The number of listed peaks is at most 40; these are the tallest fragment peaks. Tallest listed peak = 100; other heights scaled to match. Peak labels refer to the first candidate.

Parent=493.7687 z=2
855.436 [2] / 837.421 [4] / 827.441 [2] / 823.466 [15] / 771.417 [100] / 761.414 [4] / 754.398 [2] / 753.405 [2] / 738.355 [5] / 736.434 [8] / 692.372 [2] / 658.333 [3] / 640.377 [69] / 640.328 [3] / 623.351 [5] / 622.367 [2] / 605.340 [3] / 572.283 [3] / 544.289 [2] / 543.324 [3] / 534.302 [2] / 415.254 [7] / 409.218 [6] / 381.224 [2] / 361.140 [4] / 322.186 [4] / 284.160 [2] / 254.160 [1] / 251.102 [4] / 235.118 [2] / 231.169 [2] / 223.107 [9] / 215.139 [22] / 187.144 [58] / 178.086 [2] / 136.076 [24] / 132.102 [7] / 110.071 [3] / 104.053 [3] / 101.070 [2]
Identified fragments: immonium H at 110.07; y1 at 132.10; immonium Y at 136.08; a2 at 223.11; y2 at 231.17; b2 at 251.10; int PSV at 284.16; int IAH at 322.19; int SIAH at 409.22; y4 at 415.25; y5-18 at 534.30; a5 at 544.29; b5 at 572.28; y6-18 at 605.34; y6 at 623.35; y7 at 736.43; b7-18 at 738.36; y8 at 823.47; a8 at 827.44; b8-18 at 837.42; b8 at 855.44
Shortlist: {"YSIAHPSVI": 0.99}
PTMs: none
Explained intensity: 29%
Bond coverage: 6 of 8
Source protein: N6-Methyl-AMP deaminase (MAPDA, Q6DHV7)
Organism: Homo sapiens

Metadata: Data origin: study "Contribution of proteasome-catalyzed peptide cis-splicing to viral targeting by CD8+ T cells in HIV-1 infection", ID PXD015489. The sample analysed here came from Homo sapiens. Sample conditions: strain: CD4.221 HLA-C*03:03 transfectant; material: B cell line cells; treatment: HIV-1 NL4-3 infection; extract: HLA class I-bound peptides (W6/32 immunoprecipitation). No protease digestion was performed before the peptides were measured. The spectra were recorded on Orbitrap Fusion Lumos.